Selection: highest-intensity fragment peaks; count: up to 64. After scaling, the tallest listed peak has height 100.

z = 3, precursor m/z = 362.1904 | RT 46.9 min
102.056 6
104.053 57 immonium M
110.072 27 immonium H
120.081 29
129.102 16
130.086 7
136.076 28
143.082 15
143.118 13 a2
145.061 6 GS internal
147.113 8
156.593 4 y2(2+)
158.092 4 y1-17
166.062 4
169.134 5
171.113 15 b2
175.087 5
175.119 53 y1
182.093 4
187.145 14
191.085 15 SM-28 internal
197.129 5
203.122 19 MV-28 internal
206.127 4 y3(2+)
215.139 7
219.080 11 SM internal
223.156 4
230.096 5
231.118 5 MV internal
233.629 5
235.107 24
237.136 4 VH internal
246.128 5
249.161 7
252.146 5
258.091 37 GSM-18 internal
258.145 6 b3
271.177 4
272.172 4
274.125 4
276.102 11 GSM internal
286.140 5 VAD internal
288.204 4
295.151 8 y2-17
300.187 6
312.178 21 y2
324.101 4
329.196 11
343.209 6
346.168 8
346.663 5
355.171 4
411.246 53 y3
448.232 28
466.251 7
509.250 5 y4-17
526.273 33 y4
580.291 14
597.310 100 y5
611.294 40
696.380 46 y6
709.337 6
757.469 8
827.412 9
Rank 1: IGSMVADVHR
Confidence in the match: firm
Monoisotopic mass: 1083.5495 Da | Precursor mass error: -0.1 ppm | Backbone bonds with an ion: 8 of 9 | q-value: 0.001 | Observed mass: 1083.549 Da | Specificity: one end was not made by the enzyme | Residues the ladder does not order: I1-G2

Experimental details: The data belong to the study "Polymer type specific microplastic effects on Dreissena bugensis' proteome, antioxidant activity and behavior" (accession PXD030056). The sample was sourced from Dreissena rostriformis bugensis. Recorded for this sample: material: digestive gland. Peptides were produced with trypsin as the protease. MS/MS acquired on Q Exactive HF-X.